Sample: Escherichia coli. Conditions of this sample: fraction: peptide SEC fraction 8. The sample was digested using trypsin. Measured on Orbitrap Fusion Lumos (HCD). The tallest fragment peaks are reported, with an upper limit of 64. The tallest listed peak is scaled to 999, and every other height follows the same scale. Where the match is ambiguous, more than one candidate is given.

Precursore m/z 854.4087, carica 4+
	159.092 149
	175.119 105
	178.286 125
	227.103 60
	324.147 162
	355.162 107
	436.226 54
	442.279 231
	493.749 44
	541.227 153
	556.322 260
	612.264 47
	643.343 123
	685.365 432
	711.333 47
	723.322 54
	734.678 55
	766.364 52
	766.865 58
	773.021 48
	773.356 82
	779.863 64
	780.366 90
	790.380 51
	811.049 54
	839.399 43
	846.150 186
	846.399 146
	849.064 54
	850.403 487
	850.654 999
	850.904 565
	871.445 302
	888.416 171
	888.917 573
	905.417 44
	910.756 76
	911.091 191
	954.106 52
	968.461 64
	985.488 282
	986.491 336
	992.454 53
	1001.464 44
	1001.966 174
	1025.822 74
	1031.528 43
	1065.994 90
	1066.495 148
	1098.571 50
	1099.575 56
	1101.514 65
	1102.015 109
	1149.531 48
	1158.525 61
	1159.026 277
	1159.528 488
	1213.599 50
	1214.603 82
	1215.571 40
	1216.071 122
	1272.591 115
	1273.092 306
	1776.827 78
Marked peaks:
- y1, 175.119
- y4, 442.279
- y5, 556.322
- y6, 685.365
- y7, 871.445
- y7(2+), 436.226
- y8, 985.488
- y9, 1098.571
- y10, 1213.599
- b2, 324.147
- b11(2+), 723.322
- b12(2+), 779.863
- b14, 1776.827
- b14(2+), 888.917
- b16(2+), 1001.966
- b17(2+), 1065.994
- b18(2+), 1101.514
- b18(3+), 734.678
- b19(2+), 1159.026
- b19(3+), 773.021
- b20(2+), 1215.571
- b21(2+), 1272.591
- b22(3+), 910.756
- y8-NH3, 968.461
- y15-H2O(2+), 846.399
- int. PE, 227.103
- int. PEQ, 355.162
- int. PEQAD, 541.227
- Imm-W, 159.092
- b19(3+) isotope, 773.356
- b12(2+) isotope, 780.366
- b22(3+) isotope, 911.091
- y8 isotope, 986.491
- b17(2+) isotope, 1066.495
- y9 isotope, 1099.575
- b18(2+) isotope, 1102.015
- b19(2+) isotope, 1159.528
- b21(2+) isotope, 1273.092
Proposed peptide: WHAESEQ(+0.98)YYLHLFAPEQADLNWENPAVR (moderate)
Measured neutral mass: 3413.606 Da